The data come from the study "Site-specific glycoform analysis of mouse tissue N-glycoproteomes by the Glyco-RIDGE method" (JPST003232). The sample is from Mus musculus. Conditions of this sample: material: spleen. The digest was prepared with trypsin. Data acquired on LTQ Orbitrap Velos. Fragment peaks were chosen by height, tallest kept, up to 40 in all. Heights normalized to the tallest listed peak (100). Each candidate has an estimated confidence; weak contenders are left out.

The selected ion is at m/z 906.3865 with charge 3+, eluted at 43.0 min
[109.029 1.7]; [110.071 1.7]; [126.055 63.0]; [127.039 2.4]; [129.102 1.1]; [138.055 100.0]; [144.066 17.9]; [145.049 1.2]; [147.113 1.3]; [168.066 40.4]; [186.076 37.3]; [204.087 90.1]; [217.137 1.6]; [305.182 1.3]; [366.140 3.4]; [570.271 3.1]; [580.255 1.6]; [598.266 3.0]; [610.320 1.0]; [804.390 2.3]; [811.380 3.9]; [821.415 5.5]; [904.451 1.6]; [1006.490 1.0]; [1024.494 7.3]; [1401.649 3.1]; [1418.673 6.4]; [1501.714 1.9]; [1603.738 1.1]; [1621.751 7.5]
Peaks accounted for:
- y1 +K, 147.11
- y3 +SA, 305.18
- y6 +GTF, 610.32
- y8 +PN, 821.42
- b5, 598.27
- y1-18, 129.10
- y8-17, 804.39
- b5-18, 580.26
- a2, 217.14
- a5, 570.27
- ox HexNAc fragment, 138.06
- ox HexNAc fragment, 144.07
- ox HexNAc-2H2O, 168.07
- ox HexNAc-H2O, 186.08
- ox HexNAc, 204.09
- ox HexHexNAc, 366.14
- Y1^2, 811.38
- Y0, 1418.67
- Y1, 1621.75
- immonium H, 110.07
First choice: IMESHPN[Glycan:HexNAc4Hex3]GTFSAK
Conf.: fairly confident, 90%
Molecular formula: C111H177N21O55S; Theoretical neutral mass: 2716.1420 Da; Mass error: -1.6 ppm; Bond coverage: 4 of 12; Protein: Immunoglobulin heavy constant mu (Ighm, P01872); Neutral mass: 2716.138 Da; Residues the ladder does not order: I1-H5, P6-N7, G8-F10, S11-A12